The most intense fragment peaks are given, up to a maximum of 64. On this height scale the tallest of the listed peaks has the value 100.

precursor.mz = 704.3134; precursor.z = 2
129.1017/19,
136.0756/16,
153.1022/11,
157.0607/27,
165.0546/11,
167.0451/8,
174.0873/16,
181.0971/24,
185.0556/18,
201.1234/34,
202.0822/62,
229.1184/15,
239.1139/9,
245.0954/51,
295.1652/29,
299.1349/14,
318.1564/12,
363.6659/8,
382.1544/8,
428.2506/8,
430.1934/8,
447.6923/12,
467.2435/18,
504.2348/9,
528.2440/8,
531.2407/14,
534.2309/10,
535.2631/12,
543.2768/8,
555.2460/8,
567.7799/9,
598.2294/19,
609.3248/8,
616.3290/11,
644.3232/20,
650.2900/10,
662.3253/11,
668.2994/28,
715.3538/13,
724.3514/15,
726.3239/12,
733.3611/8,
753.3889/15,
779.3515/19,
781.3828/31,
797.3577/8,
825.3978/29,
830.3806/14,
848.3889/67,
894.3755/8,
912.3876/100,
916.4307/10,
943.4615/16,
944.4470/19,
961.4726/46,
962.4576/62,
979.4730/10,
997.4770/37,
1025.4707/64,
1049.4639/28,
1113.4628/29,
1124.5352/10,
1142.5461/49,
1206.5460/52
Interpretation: SNPM[Oxidation]HTDKADLY, near certain, 99%
Modifications: oxidation on M4
Calculated mass: 1406.6136 Da
Explained intensity: 37%
Backbone bonds with an ion: 7 of 11
Observed mass: 1406.612 Da
Order not shown by the fragments: S1-N2, K8-D10, L11-Y12
Peak identities:
m/z 136.08: Imm-Y
m/z 174.09: a2
m/z 185.06: b2-NH3
m/z 202.08: b2
m/z 295.17: y2
m/z 299.13: b3
m/z 382.15: int. PM[Oxidation]H
m/z 428.25: int. KADL
m/z 430.19: int. DKAD
m/z 555.25: y9(2+)
m/z 598.23: int. PM[Oxidation]HTD
m/z 609.32: y5
m/z 724.35: y6
m/z 726.32: int. PM[Oxidation]HTDK
m/z 825.40: y7
m/z 944.45: y8-H2O
m/z 962.46: y8
m/z 1049.46: b10-CH4SO
m/z 1113.46: b10
m/z 1142.55: y10-CH4SO
m/z 1206.55: y10

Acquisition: Species of origin: Caenorhabditis elegans. The sample: strain: syp-4::ha(ie29); gfp::cosa-1(meIs8); genotype: HA-tagged SYP-4, GFP-tagged COSA-1; material: meiotic nuclei from germline; time: young adult (48 hours after L1); medium: peptone-enriched nematode growth medium with E. coli OP50; treatment: bait: anti-HA antibody (SYP-4::HA); extract: anti-HA immunoprecipitation, in-gel digestion. Digested with chymotrypsin.